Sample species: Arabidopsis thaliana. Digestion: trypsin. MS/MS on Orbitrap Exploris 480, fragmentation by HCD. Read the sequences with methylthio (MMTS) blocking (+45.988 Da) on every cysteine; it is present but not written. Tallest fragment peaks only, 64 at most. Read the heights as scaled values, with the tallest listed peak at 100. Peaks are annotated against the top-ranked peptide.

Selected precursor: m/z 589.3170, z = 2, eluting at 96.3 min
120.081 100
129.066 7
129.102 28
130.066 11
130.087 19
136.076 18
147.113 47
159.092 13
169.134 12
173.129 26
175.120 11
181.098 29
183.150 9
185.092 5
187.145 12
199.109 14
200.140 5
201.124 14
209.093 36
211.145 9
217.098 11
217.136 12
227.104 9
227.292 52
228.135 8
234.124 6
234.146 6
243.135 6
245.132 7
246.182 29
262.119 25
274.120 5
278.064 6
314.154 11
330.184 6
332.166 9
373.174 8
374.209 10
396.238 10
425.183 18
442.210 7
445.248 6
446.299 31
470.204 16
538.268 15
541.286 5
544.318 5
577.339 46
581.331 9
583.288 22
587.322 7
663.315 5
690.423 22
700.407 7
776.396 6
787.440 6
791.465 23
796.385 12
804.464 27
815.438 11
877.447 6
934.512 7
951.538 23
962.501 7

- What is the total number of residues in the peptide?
  Length: 10 residues.

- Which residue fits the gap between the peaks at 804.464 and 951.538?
  Gap: 147.074 | Match: phenylalanine (F) | Residue mass: 147.068

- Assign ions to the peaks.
  147.11 = y1, 246.18 = y2, 446.30 = y4, 577.34 = y5, 690.42 = y6, 804.46 = y7, 951.54 = y8, 227.10 = b2, 129.10 = y1-18, 130.09 = y1-17, 787.44 = y7-17, 934.51 = y8-17, 209.09 = b2-18, 470.20 = b4-18, 583.29 = b5-18, 199.11 = a2, 173.13 = internal SI-28, 200.14 = internal NI-28, 201.12 = internal SI, 217.14 = internal IM-28, 228.14 = internal NI, 234.12 = internal FN-28, 245.13 = internal IM, 262.12 = internal FN, 314.15 = internal IMS-18, 332.17 = internal IMS, 445.25 = internal IMSI, 120.08 = F immonium

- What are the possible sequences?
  {"EPFNIMSIVK": 0.99}

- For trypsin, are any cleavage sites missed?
  There are none.

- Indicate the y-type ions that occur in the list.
  y1, y2, y4, y5, y6, y7 and y8.

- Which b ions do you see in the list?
  b2.

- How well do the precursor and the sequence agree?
  With a calculated m/z of 589.3179, the error comes to -1.6 ppm.